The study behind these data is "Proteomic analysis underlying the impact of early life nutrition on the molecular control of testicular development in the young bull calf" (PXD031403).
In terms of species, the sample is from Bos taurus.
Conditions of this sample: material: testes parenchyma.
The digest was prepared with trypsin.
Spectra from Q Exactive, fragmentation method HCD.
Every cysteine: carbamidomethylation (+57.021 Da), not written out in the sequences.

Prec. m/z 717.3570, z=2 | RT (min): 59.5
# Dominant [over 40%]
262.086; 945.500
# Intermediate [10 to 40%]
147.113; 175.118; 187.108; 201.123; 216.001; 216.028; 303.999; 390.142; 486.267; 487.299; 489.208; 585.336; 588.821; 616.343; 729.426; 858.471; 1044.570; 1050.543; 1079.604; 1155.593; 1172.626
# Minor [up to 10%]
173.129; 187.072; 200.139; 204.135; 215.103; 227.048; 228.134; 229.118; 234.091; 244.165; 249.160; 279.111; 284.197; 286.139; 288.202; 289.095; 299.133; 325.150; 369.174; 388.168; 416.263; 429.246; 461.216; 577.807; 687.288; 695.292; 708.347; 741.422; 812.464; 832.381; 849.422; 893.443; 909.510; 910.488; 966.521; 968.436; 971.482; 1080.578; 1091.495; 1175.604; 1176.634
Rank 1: TCQVSELEAQLR
How sure: secure
Competing matches: none close
Formula: C58H100N18O22S | Calculated monoisotopic mass: 1432.6980 Da | Precursor mass error: +1.0 ppm | Explained intensity: 58% | Cleavages seen: 10 of 11 | Taxon: Bos taurus | Observed mass: 1432.699 Da
Fragment matches: 175.118 = y1, 288.202 = y2, 416.263 = y3, 487.299 = y4, 616.343 = y5, 729.426 = y6, 858.471 = y7, 945.500 = y8, 1044.570 = y9, 1172.626 = y10, 262.086 = b2, 390.142 = b3, 489.208 = b4, 1155.593 = y10-17, 577.807 = y10-18^2, 687.288 = b6-18, 234.091 = a2, 461.216 = a4, 708.347 = prec-18^2, 187.108 = VS internal, 200.139 = QV-28 internal, 228.134 = QV internal, 289.095 = CQ internal, 388.168 = CQV internal